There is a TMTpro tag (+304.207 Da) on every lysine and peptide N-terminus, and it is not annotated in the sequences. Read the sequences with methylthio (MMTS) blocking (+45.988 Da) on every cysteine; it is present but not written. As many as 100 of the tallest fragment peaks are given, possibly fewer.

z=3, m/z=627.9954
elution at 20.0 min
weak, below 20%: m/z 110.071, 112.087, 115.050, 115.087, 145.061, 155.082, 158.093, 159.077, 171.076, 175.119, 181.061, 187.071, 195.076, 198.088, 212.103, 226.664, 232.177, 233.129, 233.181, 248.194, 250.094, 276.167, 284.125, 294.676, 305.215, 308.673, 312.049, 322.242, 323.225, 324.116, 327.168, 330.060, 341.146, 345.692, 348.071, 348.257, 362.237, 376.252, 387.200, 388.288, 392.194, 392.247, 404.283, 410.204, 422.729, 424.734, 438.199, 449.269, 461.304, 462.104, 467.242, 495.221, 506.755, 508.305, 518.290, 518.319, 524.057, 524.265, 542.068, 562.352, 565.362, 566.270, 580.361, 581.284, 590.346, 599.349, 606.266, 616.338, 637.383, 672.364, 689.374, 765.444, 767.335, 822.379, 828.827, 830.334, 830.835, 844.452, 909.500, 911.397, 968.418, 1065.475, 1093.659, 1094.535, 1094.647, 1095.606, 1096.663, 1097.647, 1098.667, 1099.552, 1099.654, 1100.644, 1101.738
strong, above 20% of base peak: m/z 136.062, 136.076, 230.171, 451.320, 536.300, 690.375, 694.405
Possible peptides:
* SGSPGPGEGSAGGEK | confident
PTMs: only the fixed ones
Elemental formula: C66[13C]14H130N18[15N]4O29
Monoisotopic mass: 1880.9725 Da
Bond coverage: 11 of 14
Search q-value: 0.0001
Source protein: Transcription intermediary factor 1-beta (TRIM28, Q13263)
Location: 17-31
Taxon: Homo sapiens
Termini: one end was not made by the enzyme
Fragment ions:
  451.320 y1
  580.361 y2
  637.383 y3
  694.405 y4
  765.444 y5
  909.500 y7
  392.247 b1
  449.269 b2
  536.300 b3
  690.375 b5
  844.452 b7
  562.352 y2-H2O
  518.290 b3-H2O
  672.364 b5-H2O
  508.305 a3
  212.103 internal-GPG
  284.125 internal-PGE
  341.146 internal-GPGE
  438.199 internal-PGPGE
  495.221 internal-PGPGEG
  305.215 cleaved tag

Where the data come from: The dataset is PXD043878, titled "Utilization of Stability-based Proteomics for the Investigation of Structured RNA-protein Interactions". The biological source of the sample is Homo sapiens. Experimental condition: strain: LNCaP; material: nuclear lysate. Proteolytic enzyme: trypsin. These are HCD spectra acquired on Orbitrap Exploris 480.